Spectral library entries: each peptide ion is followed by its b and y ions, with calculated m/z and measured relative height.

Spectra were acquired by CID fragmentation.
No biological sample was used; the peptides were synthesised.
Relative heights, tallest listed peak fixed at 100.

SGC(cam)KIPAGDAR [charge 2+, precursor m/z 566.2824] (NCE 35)
175.119 <3> "y1"; 245.124 <1> "y5^2"; 246.156 <40> "y2"; 293.651 <1> "y6^2"; 305.091 <16> "b3"; 322.165 <1> "b6^2"
350.193 <1> "y7^2"; 357.684 <1> "b7^2"; 361.183 <1> "y3"; 386.195 <1> "b8^2"; 414.240 <2> "y8^2"; 418.204 <2> "y4"
433.186 <18> "b4"; 443.708 <2> "b9^2"; 479.227 <2> "b10^2"; 489.242 <3> "y5"; 494.256 <7> "y9^2"; 522.766 <4> "y10^2"
546.270 <60> "b5"; 586.294 <100> "y6"; 643.323 <2> "b6"; 699.378 <24> "y7"; 714.360 <2> "b7"; 771.382 <3> "b8"
827.473 <5> "y8"; 886.409 <44> "b9"; 957.446 <1> "b10"; 987.504 <1> "y9"

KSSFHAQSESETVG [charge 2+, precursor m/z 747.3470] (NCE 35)
216.134 <1> "b2"; 276.155 <1> "y3"; 303.166 <1> "b3"; 405.198 <1> "y4"; 437.214 <1> "b8^2"; 450.235 <2> "b4"
492.230 <2> "y5"; 501.736 <1> "b9^2"; 545.252 <2> "b10^2"; 587.294 <9> "b5"; 596.267 <1> "y11^2"; 609.773 <12> "b11^2"
621.273 <1> "y6"; 658.331 <7> "b6"; 660.297 <58> "b12^2"; 683.299 <5> "y13^2"; 708.305 <3> "y7"; 709.831 <100> "b13^2"
786.389 <9> "b7"; 836.363 <2> "y8"; 873.421 <3> "b8"; 907.400 <3> "y9"; 1002.464 <7> "b9"; 1044.459 <3> "y10"
1089.496 <3> "b10"; 1191.528 <1> "y11"; 1218.539 <7> "b11"; 1278.560 <1> "y12"; 1319.586 <1> "b12"; 1365.592 <2> "y13"

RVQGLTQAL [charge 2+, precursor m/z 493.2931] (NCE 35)
132.102 <1> "y1"; 203.139 <8> "y2"; 221.132 <1> "b4^2"; 256.177 <1> "b2"; 277.674 <1> "b5^2"; 328.198 <1> "b6^2"
331.198 <4> "y3"; 384.235 <7> "b3"; 392.227 <9> "b7^2"; 427.746 <100> "b8^2"; 432.245 <27> "y4"; 441.257 <1> "b4"
545.329 <1> "y5"; 554.341 <33> "b5"; 602.351 <3> "y6"; 655.389 <8> "b6"; 730.409 <2> "y7"; 783.447 <19> "b7"
829.478 <1> "y8"; 854.484 <9> "b8"

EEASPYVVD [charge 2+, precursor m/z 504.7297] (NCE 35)
233.113 <60> "y2"; 259.092 <2> "b2"; 330.130 <3> "b3"; 332.182 <2> "y3"; 417.162 <9> "b4"; 495.245 <100> "y4"
514.214 <1> "b5"; 592.298 <17> "y5"; 677.278 <5> "b6"; 679.330 <3> "y6"; 750.367 <2> "y7"; 776.346 <85> "b7"
875.415 <24> "b8"; 879.409 <1> "y8"

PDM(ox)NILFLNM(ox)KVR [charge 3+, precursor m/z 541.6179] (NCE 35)
175.119 <15> "y1"; 213.087 <11> "b2"; 274.187 <10> "y2"; 275.163 <4> "y4^2"; 332.184 <16> "y5^2"; 360.122 <9> "b3"
388.726 <16> "y6^2"; 402.282 <14> "y3"; 462.260 <43> "y7^2"; 474.165 <13> "b4"; 518.802 <25> "y8^2"; 549.318 <12> "y4"
575.344 <12> "y9^2"; 587.249 <52> "b5"; 632.366 <20> "y10^2"; 663.361 <53> "y5"; 675.333 <8> "b11^2"; 700.333 <39> "b6"
705.883 <85> "y11^2"; 763.397 <100> "y12^2"; 776.445 <24> "y6"; 847.402 <45> "b7"; 923.513 <22> "y7"; 960.486 <5> "b8"
1036.597 <5> "y8"; 1074.529 <2> "b9"; 1149.681 <2> "y9"; 1263.724 <1> "y10"

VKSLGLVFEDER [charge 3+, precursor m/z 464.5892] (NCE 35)
158.105 <1> "b3^2"; 175.119 <4> "y1"; 210.098 <1> "y3^2"; 214.647 <1> "b4^2"; 228.171 <3> "b2"; 243.158 <9> "b5^2"
299.700 <2> "b6^2"; 304.162 <10> "y2"; 315.203 <1> "b3"; 348.153 <100> "y5^2"; 349.234 <57> "b7^2"; 397.688 <27> "y6^2"
419.188 <29> "y3"; 422.768 <25> "b8^2"; 428.287 <6> "b4"; 482.740 <10> "y8^2"; 485.308 <3> "b5"; 487.289 <15> "b9^2"
539.282 <3> "y9^2"; 544.803 <11> "b10^2"; 548.231 <38> "y4"; 598.392 <37> "b6"; 609.324 <4> "b11^2"; 646.846 <3> "y11^2"
695.299 <64> "y5"; 697.461 <50> "b7"; 794.368 <3> "y6"; 844.529 <3> "b8"; 907.452 <1> "y7"; 964.473 <1> "y8"

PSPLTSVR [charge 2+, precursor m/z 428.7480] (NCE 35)
175.119 <1> "y1"; 185.092 <26> "b2"; 274.187 <1> "y2"; 282.145 <1> "b3"; 288.179 <1> "y5^2"; 336.706 <99> "y6^2"
361.219 <3> "y3"; 380.222 <9> "y7^2"; 395.229 <3> "b4"; 462.267 <10> "y4"; 496.277 <1> "b5"; 575.351 <4> "y5"
583.309 <1> "b6"; 672.404 <100> "y6"; 682.377 <1> "b7"; 759.436 <7> "y7"

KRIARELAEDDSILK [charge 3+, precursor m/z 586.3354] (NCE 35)
187.144 <1> "y3^2"; 235.166 <1> "b4^2"; 260.197 <8> "y2"; 285.203 <1> "b2"; 288.174 <1> "y5^2"; 313.216 <3> "b5^2"
345.687 <1> "y6^2"; 373.281 <1> "y3"; 377.738 <2> "b6^2"; 398.287 <1> "b3"; 410.208 <1> "y7^2"; 434.280 <1> "b7^2"
460.313 <18> "y4"; 469.325 <2> "b4"; 469.798 <2> "b8^2"; 502.269 <1> "y9^2"; 534.320 <7> "b9^2"; 566.790 <2> "y10^2"
575.340 <15> "y5"; 591.833 <15> "b10^2"; 644.841 <1> "y11^2"; 649.347 <45> "b11^2"; 680.359 <1> "y12^2"; 690.367 <4> "y6"
692.863 <30> "b12^2"; 749.405 <82> "b13^2"; 754.468 <1> "b6"; 805.947 <100> "b14^2"; 814.952 <12> "y14^2"; 819.409 <2> "y7"
867.552 <1> "b7"; 890.447 <2> "y8"; 938.589 <1> "b8"; 1003.531 <1> "y9"; 1067.632 <1> "b9"; 1132.573 <1> "y10"
1182.659 <1> "b10"; 1297.686 <1> "b11"; 1384.718 <1> "b12"; 1497.802 <1> "b13"

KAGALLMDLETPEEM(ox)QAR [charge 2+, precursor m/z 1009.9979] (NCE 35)
328.198 <1> "b4"; 374.215 <4> "y3"; 441.282 <16> "b5"; 457.262 <6> "b9^2"; 521.250 <9> "y4"; 554.366 <18> "b6"
572.308 <5> "b11^2"; 610.285 <2> "y10^2"; 650.293 <10> "y5"; 685.355 <24> "b13^2"; 685.407 <24> "b7"; 733.319 <2> "y12^2"
779.335 <6> "y6"; 789.861 <4> "y13^2"; 800.433 <68> "b8"; 823.394 <8> "b15^2"; 846.403 <7> "y14^2"; 876.388 <100> "y7"
881.921 <8> "y15^2"; 887.424 <10> "b16^2"; 910.432 <4> "y16^2"; 913.518 <63> "b9"; 945.950 <59> "y17^2"; 1042.560 <71> "b10"
1106.478 <40> "y9"; 1143.608 <72> "b11"; 1219.562 <73> "y10"; 1240.661 <5> "b12"; 1334.589 <43> "y11"; 1369.703 <11> "b13"
1465.630 <58> "y12"; 1498.746 <8> "b14"; 1578.714 <30> "y13"; 1645.781 <2> "b15"; 1691.798 <11> "y14"; 1762.835 <6> "y15"
1773.840 <3> "b16"; 1819.856 <4> "y16"; 1844.877 <14> "b17"; 1890.894 <2> "y17"

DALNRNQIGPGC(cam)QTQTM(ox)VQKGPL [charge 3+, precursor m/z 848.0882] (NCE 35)
286.176 <3> "y3"; 300.155 <1> "b3"; 321.203 <1> "y6^2"; 394.720 <1> "y7^2"; 406.704 <1> "b7^2"; 414.198 <8> "b4"
414.271 <8> "y4"; 445.244 <1> "y8^2"; 463.246 <1> "b8^2"; 491.757 <1> "b9^2"; 509.273 <1> "y9^2"; 540.283 <1> "b10^2"
542.330 <5> "y5"; 559.797 <3> "y10^2"; 568.794 <1> "b11^2"; 570.299 <3> "b5"; 623.827 <3> "y11^2"; 641.398 <5> "y6"
648.809 <2> "b12^2"; 684.342 <3> "b6"; 703.842 <5> "y12^2"; 712.839 <3> "b13^2"; 732.353 <4> "y13^2"; 763.362 <7> "b14^2"
780.879 <41> "y14^2"; 788.433 <6> "y7"; 809.390 <100> "y15^2"; 812.401 <14> "b7"; 827.392 <10> "b15^2"; 865.932 <12> "y16^2"
877.916 <3> "b16^2"; 889.481 <10> "y8"; 925.485 <58> "b8"; 929.961 <2> "y17^2"; 951.433 <6> "b17^2"; 982.506 <26> "b9"
986.983 <4> "y18^2"; 1000.967 <14> "b18^2"; 1017.540 <4> "y9"; 1064.997 <20> "b19^2"; 1065.033 <20> "y19^2"; 1079.559 <1> "b10"
1118.587 <6> "y10"; 1122.055 <3> "y20^2"; 1129.044 <23> "b20^2"; 1136.581 <2> "b11"; 1157.555 <43> "b21^2"; 1178.597 <2> "y21^2"
1214.115 <1> "y22^2"; 1246.646 <2> "y11"; 1296.611 <2> "b12"; 1406.677 <1> "y12"; 1424.670 <1> "b13"; 1463.698 <1> "y13"
1525.718 <1> "b14"; 1560.751 <1> "y14"; 1617.772 <1> "y15"; 1653.776 <1> "b15"; 1754.824 <1> "b16"; 1901.859 <1> "b17"

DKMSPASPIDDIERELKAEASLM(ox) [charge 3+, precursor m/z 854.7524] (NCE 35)
244.129 <1> "b2"; 279.137 <2> "y2"; 280.131 <1> "b5^2"; 359.165 <1> "b7^2"; 366.169 <1> "y3"; 375.170 <7> "b3"
383.194 <1> "y7^2"; 407.692 <1> "b8^2"; 437.206 <2> "y4"; 462.202 <11> "b4"; 464.234 <1> "b9^2"; 504.258 <1> "y9^2"
521.747 <1> "b10^2"; 559.254 <1> "b5"; 566.249 <2> "y5"; 579.261 <1> "b11^2"; 582.308 <3> "y10^2"; 630.292 <2> "b6"
635.803 <1> "b12^2"; 637.286 <4> "y6"; 700.324 <2> "b13^2"; 703.371 <11> "y12^2"; 717.324 <4> "b7"; 760.885 <11> "y13^2"
765.381 <5> "y7"; 778.375 <1> "b14^2"; 814.376 <1> "b8"; 818.398 <2> "y14^2"; 842.896 <8> "b15^2"; 874.940 <1> "y15^2"
878.465 <2> "y8"; 899.438 <9> "b16^2"; 923.467 <13> "y16^2"; 927.460 <1> "b9"; 963.485 <7> "b17^2"; 966.983 <9> "y17^2"
999.004 <3> "b18^2"; 1002.501 <11> "y18^2"; 1007.508 <1> "y9"; 1042.487 <15> "b10"; 1051.028 <100> "y19^2"; 1063.525 <10> "b19^2"
1094.544 <65> "y20^2"; 1099.044 <8> "b20^2"; 1142.560 <7> "b21^2"; 1157.514 <4> "b11"; 1160.064 <63> "y21^2"; 1163.609 <1> "y10"
1199.102 <16> "b22^2"; 1270.598 <1> "b12"; 1292.651 <1> "y11"; 1399.641 <1> "b13"; 1405.736 <1> "y12"; 1520.762 <1> "y13"
1555.742 <1> "b14"; 1635.789 <1> "y14"; 1684.785 <1> "b15"; 1797.869 <1> "b16"; 1845.926 <1> "y16"; 1932.958 <1> "y17"

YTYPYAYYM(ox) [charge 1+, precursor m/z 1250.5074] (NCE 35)
428.182 <1> "b3"; 492.180 <6> "y3"; 525.234 <1> "b4"; 563.217 <7> "y4"; 688.298 <2> "b5"; 726.280 <2> "y5"
759.335 <27> "b6"; 823.333 <100> "y6"; 922.398 <33> "b7"; 986.396 <43> "y7"; 1085.461 <17> "b8"; 1087.444 <1> "y8"

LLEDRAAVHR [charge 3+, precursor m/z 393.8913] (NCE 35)
156.593 <1> "y2^2"; 175.119 <1> "y1"; 206.127 <1> "y3^2"; 227.175 <8> "b2"; 277.164 <1> "y5^2"; 312.178 <1> "y2"
314.177 <1> "b5^2"; 349.695 <1> "b6^2"; 355.214 <3> "y6^2"; 356.218 <2> "b3"; 385.214 <5> "b7^2"; 411.246 <2> "y3"
412.728 <6> "y7^2"; 434.748 <1> "b8^2"; 471.245 <1> "b4"; 477.249 <100> "y8^2"; 482.283 <2> "y4"; 503.277 <1> "b9^2"
533.791 <18> "y9^2"; 553.320 <1> "y5"; 627.346 <1> "b5"; 698.383 <1> "b6"; 709.422 <1> "y6"; 769.420 <1> "b7"
824.449 <1> "y7"; 868.489 <1> "b8"